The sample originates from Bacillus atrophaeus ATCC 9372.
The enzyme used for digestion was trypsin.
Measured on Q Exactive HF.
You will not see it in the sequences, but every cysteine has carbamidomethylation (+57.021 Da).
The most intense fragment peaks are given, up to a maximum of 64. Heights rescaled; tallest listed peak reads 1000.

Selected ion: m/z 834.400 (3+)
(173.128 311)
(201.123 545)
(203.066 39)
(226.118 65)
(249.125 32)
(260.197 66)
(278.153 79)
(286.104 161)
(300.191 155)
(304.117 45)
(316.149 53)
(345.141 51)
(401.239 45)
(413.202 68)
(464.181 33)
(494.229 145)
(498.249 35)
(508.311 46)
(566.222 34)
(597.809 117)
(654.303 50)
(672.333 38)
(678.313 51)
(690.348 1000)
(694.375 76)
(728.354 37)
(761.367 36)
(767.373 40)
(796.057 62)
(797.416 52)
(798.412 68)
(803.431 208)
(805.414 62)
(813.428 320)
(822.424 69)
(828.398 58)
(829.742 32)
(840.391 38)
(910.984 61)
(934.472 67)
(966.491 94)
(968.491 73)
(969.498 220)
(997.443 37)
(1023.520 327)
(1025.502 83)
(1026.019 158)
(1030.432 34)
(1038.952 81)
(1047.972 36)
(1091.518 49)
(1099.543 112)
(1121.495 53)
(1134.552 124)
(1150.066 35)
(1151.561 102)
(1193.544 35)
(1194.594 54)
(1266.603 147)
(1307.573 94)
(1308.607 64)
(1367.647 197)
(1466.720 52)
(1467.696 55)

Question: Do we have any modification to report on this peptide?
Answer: No modifications to list.

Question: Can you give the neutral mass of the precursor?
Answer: Computed: 2500.178 Da. Method: (m/z − 1.00728) × 3.

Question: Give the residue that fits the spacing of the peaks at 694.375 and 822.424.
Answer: Subtraction gives 128.049, which matches the residue mass of glutamine (Q) (128.059).

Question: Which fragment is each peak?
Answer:
260.20	y2 +IK
508.31	y4 +TF
694.38	y6 +GE
822.42	y7 +Q
969.50	y8 +F
1194.59	y10 +PQ
597.81	y10++
910.98	y15++
968.49	y16++ +D
1026.02	y17++ +D
1099.54	y18++ +F
1150.07	y19++ +T
796.06	y20+++ +S
203.07	b2 +DS
304.12	b3 +T
1193.54	b10
1307.57	b11 +N
654.30	b11++
840.39	b14++ +PQF
997.44	b17++ +QGE
1047.97	b18++ +T
1121.50	b19++ +F
805.41	y7-NH3
767.37	y13-H2O++
286.10	b3-H2O
1038.95	b18-H2O++
828.40	prec-H2O+++

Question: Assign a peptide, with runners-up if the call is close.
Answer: DSTFDDIRKDNPQFQGETFIK
Estimated confidence: confident
Looks chimeric with: SIVTDQGYIPVTDMK, charge 2, m/z 833.92; its peaks: b2 201.12, y2 278.15, b3 300.19, b4 401.24, y4 494.23, y6 690.35, y7 803.43, y8 966.49, y9 1023.52, y11 1266.60, y12 1367.65, y13 1466.72